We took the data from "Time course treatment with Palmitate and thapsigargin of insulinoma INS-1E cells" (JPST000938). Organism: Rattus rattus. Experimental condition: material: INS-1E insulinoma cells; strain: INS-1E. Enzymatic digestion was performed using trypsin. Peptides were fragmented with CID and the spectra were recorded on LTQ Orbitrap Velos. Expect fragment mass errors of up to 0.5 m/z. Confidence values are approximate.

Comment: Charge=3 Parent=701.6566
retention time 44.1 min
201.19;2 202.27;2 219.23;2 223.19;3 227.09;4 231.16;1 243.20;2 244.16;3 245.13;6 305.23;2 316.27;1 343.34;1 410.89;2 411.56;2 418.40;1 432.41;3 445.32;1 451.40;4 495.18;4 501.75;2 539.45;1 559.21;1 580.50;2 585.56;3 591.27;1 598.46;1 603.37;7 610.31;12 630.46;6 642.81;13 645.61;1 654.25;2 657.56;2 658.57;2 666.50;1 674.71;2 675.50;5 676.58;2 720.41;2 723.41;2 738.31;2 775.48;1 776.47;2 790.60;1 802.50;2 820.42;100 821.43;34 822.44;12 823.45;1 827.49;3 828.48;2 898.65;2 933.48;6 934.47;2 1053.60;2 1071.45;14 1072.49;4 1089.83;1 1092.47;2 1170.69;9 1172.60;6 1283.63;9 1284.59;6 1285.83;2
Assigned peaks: [(495.18, "y3 +C[+57.0215]C[+57.0215]R"), (610.31, "y4 +D"), (820.42, "y6 +PL"), (933.48, "y7 +I"), (827.49, "b4"), (1071.45, "b6 +ED"), (1170.69, "b7 +V"), (1283.63, "b8 +I"), (642.81, "b8^2+"), (821.43, "y6 isotope"), (828.48, "b4 isotope"), (934.47, "y7 isotope"), (1072.49, "b6 isotope"), (1284.59, "b8 isotope")]
Sequence: [+304.2054]-M[+15.9949]M[+15.9949]DLEDVIPLDC[+57.0215]C[+57.0215]R
ID confidence: 0.99
Modifications: an iTRAQ 8-plex tag on the N-terminus, oxidation on M1, oxidation on M2, carbamidomethylation on C12 and carbamidomethylation on C13
Chemical formula: C78[13C]7H143N22[15N]O30S4
Calculated mass: 2101.9459 Da
Explained intensity: 64%
Bond coverage: 6 of 13
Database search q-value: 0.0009